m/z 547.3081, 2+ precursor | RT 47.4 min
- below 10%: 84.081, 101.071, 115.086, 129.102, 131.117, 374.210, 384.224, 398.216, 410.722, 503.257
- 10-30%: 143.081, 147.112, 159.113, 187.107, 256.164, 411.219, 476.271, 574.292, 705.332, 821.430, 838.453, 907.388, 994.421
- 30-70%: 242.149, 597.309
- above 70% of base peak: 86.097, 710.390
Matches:
1. AALQLAQGGHK [0.99]
Mods: none | Formula: C47H80N16O14 | Intensity explained: 75% | Bonds covered: 6 of 10 | Organism: Pseudomonas putida
Peak annotations: 86.097 -> immonium L/I, 710.390 -> y7, 597.309 -> y6, 242.149 -> internal-LQ, 256.164 -> b3, 411.219 -> y8-NH3++, 143.081 -> b2, 838.453 -> y8, 821.430 -> y8-NH3, 147.112 -> y1, 476.271 -> y9++, 398.216 -> y4, 129.102 -> y1-H2O, 101.071 -> immonium Q, 115.086 -> a2, 384.224 -> b4, 84.081 -> immonium K-NH3

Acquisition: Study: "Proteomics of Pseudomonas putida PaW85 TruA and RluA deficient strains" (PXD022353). This sample is of Pseudomonas putida KT2440 origin. Digestion: trypsin. Instrument of acquisition: LTQ Orbitrap XL.